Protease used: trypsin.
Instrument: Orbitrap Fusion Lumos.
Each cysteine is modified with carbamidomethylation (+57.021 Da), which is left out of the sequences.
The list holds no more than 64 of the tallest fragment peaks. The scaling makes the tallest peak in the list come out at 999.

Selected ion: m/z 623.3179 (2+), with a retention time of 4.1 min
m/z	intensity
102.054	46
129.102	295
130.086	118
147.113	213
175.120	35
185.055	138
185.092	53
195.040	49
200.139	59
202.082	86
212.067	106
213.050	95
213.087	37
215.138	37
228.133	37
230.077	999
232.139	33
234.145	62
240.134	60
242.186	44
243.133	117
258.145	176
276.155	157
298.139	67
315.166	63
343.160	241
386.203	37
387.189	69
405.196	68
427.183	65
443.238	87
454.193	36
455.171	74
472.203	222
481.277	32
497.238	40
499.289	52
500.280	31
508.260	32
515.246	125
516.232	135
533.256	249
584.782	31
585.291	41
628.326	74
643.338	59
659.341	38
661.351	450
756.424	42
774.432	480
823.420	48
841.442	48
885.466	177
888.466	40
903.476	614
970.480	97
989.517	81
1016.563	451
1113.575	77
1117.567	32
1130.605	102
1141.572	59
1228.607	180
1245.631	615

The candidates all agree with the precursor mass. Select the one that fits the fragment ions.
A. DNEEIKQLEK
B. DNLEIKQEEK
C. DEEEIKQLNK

The peptide is DNLEIKQEEK (B). b and y ions with a match: 6 for A, 15 for B and 2 for C.

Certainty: 99%
Peaks accounted for: b2 (230.077), prec (1245.631), y7 (903.476), y6 (774.432), y8 (1016.563), y5 (661.351), y1-H2O (129.102), y4 (533.256), b3 (343.160), b4 (472.203), y1 (147.113), y7-H2O (885.466), y2-H2O (258.145), y2 (276.155), y4-NH3 (516.232), y4-H2O (515.246), y1-NH3 (130.086), int(LE) (243.133), b2-H2O (212.067), y9 (1130.605), b8 (970.480), b2-NH3 (213.050), y7-H2O++ (443.238), a2 (202.082), y9-NH3 (1113.575), y3-H2O (387.189), y3 (405.196), a3 (315.166), y5-H2O (643.338), int(NL-CO) (200.139), int(EIKQ) (499.289), b7 (841.442), imm E (102.054), int(IK) (242.186), y6-H2O (756.424), b5 (585.291), int(KQE) (386.203), int(LE-CO) (215.138), int(NL) (228.133), b4-H2O (454.193)